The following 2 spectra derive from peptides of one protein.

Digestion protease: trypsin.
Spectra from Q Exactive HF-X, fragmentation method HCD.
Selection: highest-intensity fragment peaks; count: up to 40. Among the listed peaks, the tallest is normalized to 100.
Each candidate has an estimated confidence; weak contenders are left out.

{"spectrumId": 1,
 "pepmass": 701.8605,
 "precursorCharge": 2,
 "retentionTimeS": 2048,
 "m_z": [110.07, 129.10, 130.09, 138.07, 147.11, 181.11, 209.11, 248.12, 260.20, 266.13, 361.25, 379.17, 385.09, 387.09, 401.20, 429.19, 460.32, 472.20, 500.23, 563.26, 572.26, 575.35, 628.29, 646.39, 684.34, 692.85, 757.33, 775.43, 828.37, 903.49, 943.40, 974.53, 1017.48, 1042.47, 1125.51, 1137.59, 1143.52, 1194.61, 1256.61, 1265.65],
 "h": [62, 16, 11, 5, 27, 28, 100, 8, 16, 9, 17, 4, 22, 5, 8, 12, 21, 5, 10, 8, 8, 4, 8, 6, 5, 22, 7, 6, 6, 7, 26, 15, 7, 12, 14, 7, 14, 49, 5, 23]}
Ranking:
1) HAGYAQEADVTIK (confidence 0.99)
Peak assignments:
imm H 110.07
y1-H2O 129.10
y1-NH3 130.09
y1 147.11
a2 181.11
b2 209.11
b3-H2O 248.12
y2 260.20
b3 266.13
y3 361.25
b7++ 379.17
a4 401.20
b4 429.19
y4 460.32
b9++ 472.20
b5 500.23
b11-H2O++ 563.26
b11++ 572.26
y5 575.35
b6 628.29
y6 646.39
prec-H2O++ 692.85
b7 757.33
y7 775.43
b8 828.37
y8 903.49
b9 943.40
y9 974.53
b10 1042.47
b11-H2O 1125.51
y10 1137.59
b11 1143.52
y11 1194.61
b12 1256.61
y12 1265.65

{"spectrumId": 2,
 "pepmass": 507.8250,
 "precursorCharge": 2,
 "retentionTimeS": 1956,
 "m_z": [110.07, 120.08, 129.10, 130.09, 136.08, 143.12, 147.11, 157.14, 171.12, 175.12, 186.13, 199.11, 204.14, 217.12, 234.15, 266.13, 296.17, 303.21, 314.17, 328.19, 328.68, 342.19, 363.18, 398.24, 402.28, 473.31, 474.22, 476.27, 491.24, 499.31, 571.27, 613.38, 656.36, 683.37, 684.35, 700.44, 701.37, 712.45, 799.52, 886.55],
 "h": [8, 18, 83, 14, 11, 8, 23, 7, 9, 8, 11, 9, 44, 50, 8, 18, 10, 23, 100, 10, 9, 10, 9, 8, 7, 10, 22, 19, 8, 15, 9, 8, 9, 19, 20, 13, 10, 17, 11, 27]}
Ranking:
1) KSVNIAVVGK (confidence 0.99)
Peak assignments:
y1-H2O 129.10
y1-NH3 130.09
y1 147.11
y2-H2O 186.13
b2-NH3 199.11
y2 204.14
y3 303.21
int(VNIA) 398.24
y4 402.28
y5 473.31
prec-NH3++ 499.31
b6 613.38
y7 700.44
b7 712.45
y8 799.52
y9 886.55

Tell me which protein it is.
CTP synthase (pyrG, A0AB35G1U6, Leuconostoc gelidum).

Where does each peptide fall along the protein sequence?
KSVNIAVVGK (293-302), HAGYAQEADVTIK (319-331).

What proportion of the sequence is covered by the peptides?
That is 23 of 538 residues, so 4%.